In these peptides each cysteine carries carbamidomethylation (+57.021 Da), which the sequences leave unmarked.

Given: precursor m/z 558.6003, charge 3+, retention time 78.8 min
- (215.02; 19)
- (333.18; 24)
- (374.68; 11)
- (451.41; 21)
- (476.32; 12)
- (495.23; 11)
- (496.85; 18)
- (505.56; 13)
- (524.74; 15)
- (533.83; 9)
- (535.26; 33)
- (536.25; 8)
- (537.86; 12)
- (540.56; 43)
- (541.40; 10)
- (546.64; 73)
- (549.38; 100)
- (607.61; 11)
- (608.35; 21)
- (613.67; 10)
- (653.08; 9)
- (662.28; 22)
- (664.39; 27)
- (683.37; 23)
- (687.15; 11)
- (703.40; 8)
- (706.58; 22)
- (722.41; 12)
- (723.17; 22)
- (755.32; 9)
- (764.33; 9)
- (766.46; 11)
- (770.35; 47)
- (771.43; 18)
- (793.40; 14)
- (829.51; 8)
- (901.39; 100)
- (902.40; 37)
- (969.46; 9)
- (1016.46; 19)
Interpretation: IHMIIGTDEESDWK
Estimated confidence: 0.99
Modified residues: none
Formula: C73H112N18O25S
Calculated monoisotopic mass: 1672.7767 Da
Precursor error: +1.4 ppm
Backbone bonds with an ion: 9 of 13
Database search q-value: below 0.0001
Source protein: Putative dipeptidase SAV1751 (SAV1751, Q7A2R1)
Species: Staphylococcus aureus
Order not fixed by the main ion series: I1-I4, G6-T7
Fragment annotation:
- (215.02; 19) ?
- (333.18; 24) y2+
- (374.68; 11) b7-H2O++
- (451.41; 21) ?
- (476.32; 12) ?
- (495.23; 11) b4+
- (496.85; 18) ?
- (505.56; 13) y8++ or b9++
- (524.74; 15) y9-H2O++
- (533.83; 9) y9++
- (535.26; 33) y4+
- (536.25; 8) y4+ isotope
- (537.86; 12) ?
- (540.56; 43) ?
- (541.40; 10) ?
- (546.64; 73) ?
- (549.38; 100) ?
- (607.61; 11) ?
- (608.35; 21) b5+
- (613.67; 10) b11++
- (653.08; 9) ?
- (662.28; 22) b12-H2O++
- (664.39; 27) y5+
- (683.37; 23) ?
- (687.15; 11) ?
- (703.40; 8) y12-H2O++
- (706.58; 22) ?
- (722.41; 12) ?
- (723.17; 22) ?
- (755.32; 9) b13-H2O++
- (764.33; 9) b13++
- (766.46; 11) b7+
- (770.35; 47) ?
- (771.43; 18) ?
- (793.40; 14) y6+
- (829.51; 8) ?
- (901.39; 100) ?
- (902.40; 37) ?
- (969.46; 9) ?
- (1016.46; 19) ?

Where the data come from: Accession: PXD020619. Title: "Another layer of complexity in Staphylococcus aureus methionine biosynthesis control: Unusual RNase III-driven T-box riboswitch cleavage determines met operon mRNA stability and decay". Sample source (organism): Staphylococcus aureus subsp. aureus str. Newman. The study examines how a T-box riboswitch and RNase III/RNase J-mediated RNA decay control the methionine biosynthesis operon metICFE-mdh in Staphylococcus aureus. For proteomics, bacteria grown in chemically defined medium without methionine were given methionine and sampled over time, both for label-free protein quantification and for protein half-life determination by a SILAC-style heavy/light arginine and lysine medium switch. The sample: strain: Newman; material: cells; medium: chemically defined medium without methionine; treatment: methionine addition after methionine deprivation; dose: 10 mM methionine; time: 240 min after methionine addition; method: Orbitrap Elite, label-free. The sample was digested using trypsin. Fragment ions were generated by CID. Expect fragment mass errors of up to 0.5 m/z.